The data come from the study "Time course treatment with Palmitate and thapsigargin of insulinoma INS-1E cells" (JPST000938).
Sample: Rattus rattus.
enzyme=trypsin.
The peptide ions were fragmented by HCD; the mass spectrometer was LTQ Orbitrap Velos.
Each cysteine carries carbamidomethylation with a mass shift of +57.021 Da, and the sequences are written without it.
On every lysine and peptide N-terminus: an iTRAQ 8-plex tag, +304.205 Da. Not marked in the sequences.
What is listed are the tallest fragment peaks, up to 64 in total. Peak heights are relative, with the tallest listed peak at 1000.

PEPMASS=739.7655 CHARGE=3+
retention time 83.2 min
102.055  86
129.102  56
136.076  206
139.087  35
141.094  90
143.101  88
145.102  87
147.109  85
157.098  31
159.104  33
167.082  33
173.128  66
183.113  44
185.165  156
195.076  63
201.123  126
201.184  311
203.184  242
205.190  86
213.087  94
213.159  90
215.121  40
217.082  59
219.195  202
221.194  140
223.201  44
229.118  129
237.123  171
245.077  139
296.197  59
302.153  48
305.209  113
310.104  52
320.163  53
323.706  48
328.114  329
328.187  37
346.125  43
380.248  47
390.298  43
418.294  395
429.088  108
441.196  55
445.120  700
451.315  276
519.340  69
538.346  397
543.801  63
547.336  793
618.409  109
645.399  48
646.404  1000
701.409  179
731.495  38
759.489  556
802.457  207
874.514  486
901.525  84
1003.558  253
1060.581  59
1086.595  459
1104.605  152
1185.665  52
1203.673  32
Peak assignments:
451.315,y1
538.346,y2
701.409,y3
802.457,y4
901.525,y5
418.294,b1
547.336,b2
646.404,b3
759.489,b4
874.514,b5
1003.558,b6
1104.605,b7
1203.673,b8
1086.595,b7-H2O
1185.665,b8-H2O
390.298,a1
519.340,a2
618.409,a3
731.495,a4
173.128,internal TV-CO
183.113,internal TV-H2O
185.165,internal VI-CO
201.123,internal TV
213.159,internal VI
217.082,internal DE-CO
229.118,internal EV
245.077,internal DE
328.114,internal DET-H2O
328.187,internal VID
346.125,internal DET
102.055,immonium E
136.076,immonium Y
305.209,tag ion
Candidate peptides:
- LEVIDETVLVTYSK | 0.99
Modifications: only the fixed ones; Formula: C87[13C]14H169N21[15N]2O31; Monoisotopic mass: 2216.2765 Da; Error: -0.8 ppm; Matched intensity: 69%; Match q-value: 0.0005; Precursor neutral mass: 2216.275 Da